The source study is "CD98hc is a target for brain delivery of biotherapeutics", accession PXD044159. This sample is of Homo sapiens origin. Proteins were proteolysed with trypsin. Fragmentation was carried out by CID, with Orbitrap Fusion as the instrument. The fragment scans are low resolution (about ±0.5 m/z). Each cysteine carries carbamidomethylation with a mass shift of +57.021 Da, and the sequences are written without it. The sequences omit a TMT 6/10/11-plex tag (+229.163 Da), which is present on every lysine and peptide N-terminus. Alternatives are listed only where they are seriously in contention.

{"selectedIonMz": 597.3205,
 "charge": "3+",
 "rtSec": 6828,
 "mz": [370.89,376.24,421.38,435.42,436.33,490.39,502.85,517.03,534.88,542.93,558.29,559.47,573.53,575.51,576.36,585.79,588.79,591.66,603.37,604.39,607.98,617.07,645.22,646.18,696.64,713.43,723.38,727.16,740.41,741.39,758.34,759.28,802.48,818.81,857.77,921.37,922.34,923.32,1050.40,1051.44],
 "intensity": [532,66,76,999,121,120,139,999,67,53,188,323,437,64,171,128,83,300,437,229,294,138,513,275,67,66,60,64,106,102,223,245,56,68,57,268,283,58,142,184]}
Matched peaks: 558.29 y4, 645.22 y5 +S, 758.34 y6 +I, 921.37 y7 +Y, 1050.40 y8 +E, 490.39 b2 +LF, 603.37 b3 +I, 740.41 b4 +H, 370.89 b4++, 435.42 b5++ +E, 517.03 b6++ +Y, 573.53 b7++ +I, 617.07 b8++ +S, 723.38 b4-NH3, 607.98 b8-H2O++, 575.51 a3, 591.66 precursor-H2O+++, 604.39 b3 M+1, 646.18 y5 M+1
Rank 1: LFIHEYISGYYR (0.99)
Modifications: only the fixed ones; Chemical formula: C84[13C]4H125N18[15N]O21; Calculated monoisotopic mass: 1788.9402 Da; Precursor error: -0.3 ppm; Matched intensity: 72%; Bonds covered: 7 of 11; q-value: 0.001; Source protein: Broad substrate specificity ATP-binding cassette transporter ABCG2 (ABCG2, Q9UNQ0); Precursor neutral mass: 1788.940 Da; Order taken from the database: L1-F2, G9-R12